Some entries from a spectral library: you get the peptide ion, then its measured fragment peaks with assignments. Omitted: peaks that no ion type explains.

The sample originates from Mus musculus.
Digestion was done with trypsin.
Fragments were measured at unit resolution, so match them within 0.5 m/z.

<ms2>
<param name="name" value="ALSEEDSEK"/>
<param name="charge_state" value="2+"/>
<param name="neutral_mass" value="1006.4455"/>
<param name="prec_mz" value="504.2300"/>
<MZ>129.1 147.1 157.1 185.2 258.2 276.1 363.2 478.3 495.6 607.4 736.4 823.4 824.4 833.4</MZ>
<RelativeIntensity>24 16 98 19 12 9 20 17 8 19 12 100 35 8</RelativeIntensity>
<ann>"y_1-H2O" "y_1" "a_2" "b_2" "y_2-H2O" "y_2" "y_3" "y_4" "precursor-H2O 2+" "y_5" "y_6" "y_7" "y_7 iso1" "a_8"</ann>
</ms2>
Conf.: 0.99

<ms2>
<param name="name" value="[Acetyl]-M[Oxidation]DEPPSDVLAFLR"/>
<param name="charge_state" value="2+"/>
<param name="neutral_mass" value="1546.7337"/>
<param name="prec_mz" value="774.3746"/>
<MZ>190.1 305.1 509.2 549.1 557.8 679.9 718.4 833.5 1017.6 1018.6 1114.7</MZ>
<RelativeIntensity>44 21 36 25 58 24 30 25 77 34 100</RelativeIntensity>
<ann>"b_1" "b_2" "y_9 2+" "y_10-H2O 2+" "y_10 2+" "y_12 2+" "y_6" "y_7" "y_9" "y_9 iso1" "y_10"</ann>
</ms2>
Conf.: 0.99

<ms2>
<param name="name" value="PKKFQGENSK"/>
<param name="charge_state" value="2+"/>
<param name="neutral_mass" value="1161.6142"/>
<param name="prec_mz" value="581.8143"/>
<MZ>129.1 226.2 469.2 517.3 533.5 645.4 646.4 809.5 810.4 937.5 938.5</MZ>
<RelativeIntensity>100 19 10 20 12 37 15 42 11 41 14</RelativeIntensity>
<ann>"y_1-H2O" "b_2" "y_8 2+" "y_5-NH3" "y_9 2+" "y_6-NH3" "y_6-NH3 iso1" "y_7" "y_7 iso1" "y_8" "y_8 iso1"</ann>
</ms2>
Conf.: 0.99

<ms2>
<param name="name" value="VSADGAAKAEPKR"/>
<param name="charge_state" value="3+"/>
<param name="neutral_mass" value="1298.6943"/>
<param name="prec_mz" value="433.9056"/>
<MZ>159.1 175.2 187.1 240.2 364.9 383.3 386.2 400.4 401.3 402.2 464.4 522.0 529.4 557.6 600.5 728.5 729.5 799.5 800.5 927.6 1042.6</MZ>
<RelativeIntensity>44 47 25 11 21 13 12 67 15 16 52 36 21 35 100 48 17 40 12 15 17</RelativeIntensity>
<ann>"a_2" "y_1" "b_2" "b_3-H2O" "y_6 2+" "y_3-NH3" "b_9 2+" "y_3" "y_3 iso1" "a_5" "y_9 2+" "y_10 2+" "y_4" "y_11 2+" "y_5" "y_6" "y_6 iso1" "y_7" "y_7 iso1" "y_9" "y_10"</ann>
</ms2>
Conf.: 0.99